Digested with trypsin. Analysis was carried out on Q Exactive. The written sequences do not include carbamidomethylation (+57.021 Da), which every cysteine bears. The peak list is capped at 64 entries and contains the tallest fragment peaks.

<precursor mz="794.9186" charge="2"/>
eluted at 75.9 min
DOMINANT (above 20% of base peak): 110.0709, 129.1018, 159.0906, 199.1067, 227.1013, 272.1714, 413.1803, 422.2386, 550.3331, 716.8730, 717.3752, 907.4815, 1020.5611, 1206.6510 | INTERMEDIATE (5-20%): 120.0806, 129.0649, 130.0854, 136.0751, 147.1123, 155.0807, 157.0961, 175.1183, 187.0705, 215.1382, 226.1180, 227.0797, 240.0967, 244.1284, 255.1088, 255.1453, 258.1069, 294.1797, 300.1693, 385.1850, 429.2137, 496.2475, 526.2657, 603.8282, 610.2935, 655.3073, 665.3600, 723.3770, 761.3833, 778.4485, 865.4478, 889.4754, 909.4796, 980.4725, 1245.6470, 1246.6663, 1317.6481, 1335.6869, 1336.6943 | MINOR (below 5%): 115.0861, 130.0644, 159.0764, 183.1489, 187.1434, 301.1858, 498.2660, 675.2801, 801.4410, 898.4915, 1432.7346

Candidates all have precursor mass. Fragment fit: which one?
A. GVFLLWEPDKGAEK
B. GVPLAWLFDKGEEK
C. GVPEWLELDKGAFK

C (GVPEWLELDKGAFK). In terms of matched b and y ions, the counts are 4 for A, 5 for B and 14 for C.

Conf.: near certain
Explained peaks:
120.0806: imm. F
129.1018: a2
130.0854: y1-NH3
147.1123: y1
157.0961: b2
159.0906: imm. W
294.1797: y2
413.1803: internal PEW
422.2386: y4
429.2137: internal EWL
526.2657: internal PEWL
550.3331: y5
603.8282: y10 2+
655.3073: internal PEWLE
665.3600: y6
716.8730: y12 2+
717.3752: y12 2+ 13C
778.4485: y7
889.4754: y8-H2O
907.4815: y8
1020.5611: y9
1206.6510: y10
1335.6869: y11
1336.6943: y11 13C
1432.7346: y12